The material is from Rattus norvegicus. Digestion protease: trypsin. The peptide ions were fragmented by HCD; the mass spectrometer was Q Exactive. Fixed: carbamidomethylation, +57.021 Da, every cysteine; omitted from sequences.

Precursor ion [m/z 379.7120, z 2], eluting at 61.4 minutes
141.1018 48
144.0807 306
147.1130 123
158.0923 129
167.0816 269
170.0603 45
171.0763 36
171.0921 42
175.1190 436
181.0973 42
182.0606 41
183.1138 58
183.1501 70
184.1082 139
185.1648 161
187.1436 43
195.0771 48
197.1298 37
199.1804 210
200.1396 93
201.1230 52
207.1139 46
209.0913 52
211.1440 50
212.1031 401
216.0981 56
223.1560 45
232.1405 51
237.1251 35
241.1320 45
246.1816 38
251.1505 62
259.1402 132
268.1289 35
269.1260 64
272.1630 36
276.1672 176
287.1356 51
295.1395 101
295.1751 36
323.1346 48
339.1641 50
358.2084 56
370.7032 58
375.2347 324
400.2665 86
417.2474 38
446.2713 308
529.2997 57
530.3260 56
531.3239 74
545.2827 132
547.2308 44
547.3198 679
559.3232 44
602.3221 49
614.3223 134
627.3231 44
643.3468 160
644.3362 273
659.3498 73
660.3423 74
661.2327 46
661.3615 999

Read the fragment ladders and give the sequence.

Converting the precursor at m/z 379.7120 (2+) to neutral mass gives 757.409 Da.

The y ladder begins at 19.018 (water plus a proton) and is read from the C-terminus:
y1 175.1190: +156.1012 = R
y2 276.1672: +101.0482 = T
y3 375.2347: +99.0675 = V
y4 446.2713: +71.0366 = A
y5 547.3198: +101.0485 = T
y6 661.3615: +114.0417 = N
The last y ion falls 97.06 short of MH+, which corresponds to P

Peptide matched to the spectrum: PNTAVTR, computed mass 757.408 Da.

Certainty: 99%
Ion assignments: 661.3615: y6+; 547.3198: y5+; 175.1190: y1+; 212.1031: b2+; 375.2347: y3+; 446.2713: y4+; 644.3362: y6-NH3+; 276.1672: y2+; 643.3468: y6-H2O+; 184.1082: a2+; 259.1402: y2-NH3+; 158.0923: y1-NH3+; 295.1395: b3-H2O+; 269.1260: NTA-H2O internal; 370.7032: precursor-H2O++; 183.1138: VT-H2O internal; 358.2084: y3-NH3+; 216.0981: NT internal; 201.1230: VT internal; 287.1356: NTA internal; 195.0771: b2-NH3+; 272.1630: TAV internal